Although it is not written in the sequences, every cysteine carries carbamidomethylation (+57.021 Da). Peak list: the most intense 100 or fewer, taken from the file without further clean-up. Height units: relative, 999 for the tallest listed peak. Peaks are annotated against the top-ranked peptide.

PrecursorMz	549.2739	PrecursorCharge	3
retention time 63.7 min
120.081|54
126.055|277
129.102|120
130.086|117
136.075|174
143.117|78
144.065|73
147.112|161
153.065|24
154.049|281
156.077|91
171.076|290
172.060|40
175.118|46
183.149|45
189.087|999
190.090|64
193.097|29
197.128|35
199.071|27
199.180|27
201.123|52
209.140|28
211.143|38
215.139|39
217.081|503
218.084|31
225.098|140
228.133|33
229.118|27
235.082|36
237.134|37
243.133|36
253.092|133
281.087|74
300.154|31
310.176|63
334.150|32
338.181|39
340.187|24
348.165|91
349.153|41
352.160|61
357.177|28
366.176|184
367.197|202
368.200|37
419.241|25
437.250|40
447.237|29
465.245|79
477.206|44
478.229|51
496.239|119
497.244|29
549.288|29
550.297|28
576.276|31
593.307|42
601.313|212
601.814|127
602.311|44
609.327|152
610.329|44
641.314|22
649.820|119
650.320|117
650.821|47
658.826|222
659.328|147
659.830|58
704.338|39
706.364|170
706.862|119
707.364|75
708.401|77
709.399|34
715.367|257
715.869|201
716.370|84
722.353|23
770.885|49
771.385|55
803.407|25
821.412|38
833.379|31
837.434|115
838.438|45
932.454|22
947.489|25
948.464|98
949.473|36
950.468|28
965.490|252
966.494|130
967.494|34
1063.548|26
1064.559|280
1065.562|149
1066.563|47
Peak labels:
a2	189.09
b2	217.08
y9	1064.56
y12 2+	715.37
y8	965.49
y11 2+	658.83
y10 2+	601.31
y3	367.20
y12 2+ 13C	715.87
int LDH	366.18
immonium Y	136.08
y12-H2O 2+	706.36
y1	147.11
y5	609.33
y9 13C	1065.56
y11 2+ 13C	659.33
int DH-CO	225.10
int DH	253.09
y8 13C	966.49
y10 2+ 13C	601.81
y1-H2O	129.10
y11-H2O 2+	649.82
y12-H2O 2+ 13C	706.86
y4	496.24
y1-NH3	130.09
y11-H2O 2+ 13C	650.32
y7	837.43
y8-NH3	948.46
y12 2+ 13C2	716.37
int LDHV	465.25
y12-H2O 2+ 13C2	707.36
a2 13C	190.09
y2	310.18
int DHV	352.16
y11 2+ 13C2	659.83
y13-H2O 2+ 13C	771.39
int LD-CO	201.12
y4-H2O	478.23
y13-H2O 2+	770.89
y9 13C2	1066.56
y11-H2O 2+ 13C2	650.82
y7 13C	838.44
y5 13C	610.33
y10 2+ 13C2	602.31
int EL-CO	215.14
y3 13C	368.20
int HV	237.13
int EL	243.13
y8-NH3 13C	949.47
y8 13C2	967.49
int VQ	228.13
b2 13C	218.08
int LEG	300.15
y4 13C	497.24
int HV-CO	209.14
int VQE	357.18
y8-NH3 13C2	950.47
b2-H2O	199.07
int LD	229.12
y8-H2O	947.49
Peptide call: SELDHVQEVLEGYK
Certainty: near certain
Alternatives: none
Modifications: none; Calculated mass: 1644.7995 Da; Precursor error: +0.2 ppm; Cleavages seen: 11 of 13; Observed mass: 1644.800 Da; Termini: one end was not made by the enzyme

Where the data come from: The sample material stems from Homo sapiens. The peptides result from digestion with trypsin. Spectra were recorded on Q Exactive using HCD fragmentation.